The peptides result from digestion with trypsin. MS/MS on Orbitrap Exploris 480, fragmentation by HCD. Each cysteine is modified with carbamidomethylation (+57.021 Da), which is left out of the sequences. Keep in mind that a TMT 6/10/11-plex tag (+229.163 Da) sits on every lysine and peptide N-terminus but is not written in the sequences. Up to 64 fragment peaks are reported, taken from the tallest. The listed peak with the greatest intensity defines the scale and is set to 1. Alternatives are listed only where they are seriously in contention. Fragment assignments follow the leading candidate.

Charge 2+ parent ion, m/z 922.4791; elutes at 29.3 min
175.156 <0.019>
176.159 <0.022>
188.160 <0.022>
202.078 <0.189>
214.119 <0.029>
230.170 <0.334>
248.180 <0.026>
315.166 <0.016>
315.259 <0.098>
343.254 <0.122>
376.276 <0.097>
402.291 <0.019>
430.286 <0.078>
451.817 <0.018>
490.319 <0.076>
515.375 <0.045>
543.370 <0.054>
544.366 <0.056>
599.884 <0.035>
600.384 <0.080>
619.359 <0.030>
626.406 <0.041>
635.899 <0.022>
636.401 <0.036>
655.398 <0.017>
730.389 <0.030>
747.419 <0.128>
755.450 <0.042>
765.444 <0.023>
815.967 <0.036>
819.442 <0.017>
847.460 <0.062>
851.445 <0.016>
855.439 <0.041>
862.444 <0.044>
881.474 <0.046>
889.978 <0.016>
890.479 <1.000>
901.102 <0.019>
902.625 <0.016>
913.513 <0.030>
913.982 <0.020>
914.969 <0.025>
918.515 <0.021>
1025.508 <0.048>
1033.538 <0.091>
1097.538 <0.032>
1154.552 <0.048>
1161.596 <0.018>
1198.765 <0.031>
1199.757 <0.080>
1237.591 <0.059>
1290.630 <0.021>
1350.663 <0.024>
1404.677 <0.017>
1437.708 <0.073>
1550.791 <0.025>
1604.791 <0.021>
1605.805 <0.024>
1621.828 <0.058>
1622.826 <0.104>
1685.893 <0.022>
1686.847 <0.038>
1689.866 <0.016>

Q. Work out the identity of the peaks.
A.
| m/z | ion |
|---|---|
| 890.48 | parent-CH4SO++ |
| 230.17 | intact tag |
| 747.42 | y4 |
| 343.25 | b1 |
| 315.26 | a1 |
| 376.28 | y1 |
| 1033.54 | b7-CH4SO |
| 430.29 | b2 |
| 490.32 | y2 |
| 1437.71 | y10-CH4SO |
| 1237.59 | y8-CH4SO |
| 543.37 | b3 |
| 1154.55 | y7 |
| 1025.51 | y6 |
| 515.38 | a3 |
| 862.44 | y5 |
| 755.45 | b5-CH4SO |
| 626.41 | b4-CH4SO |
| 1097.54 | b7 |
| 619.36 | y3 |
| 730.39 | y4-NH3 |
| 918.52 | b6-CH4SO |
| 402.29 | a2 |
| 1161.60 | b8-CH4SO |
| 1404.68 | b10-CH4SO |
| 819.44 | b5 |

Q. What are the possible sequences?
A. ISLM[Oxidation]EYDQENK
Probability: 99%

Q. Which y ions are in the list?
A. y1, y2, y3, y4, y5, y6 and y7.

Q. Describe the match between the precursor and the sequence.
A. Theoretical m/z 922.4792; mass error -0.1 ppm.

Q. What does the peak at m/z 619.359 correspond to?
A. Identity of m/z 619.359: y3 - the last 3 residues (ENK), charge 1+.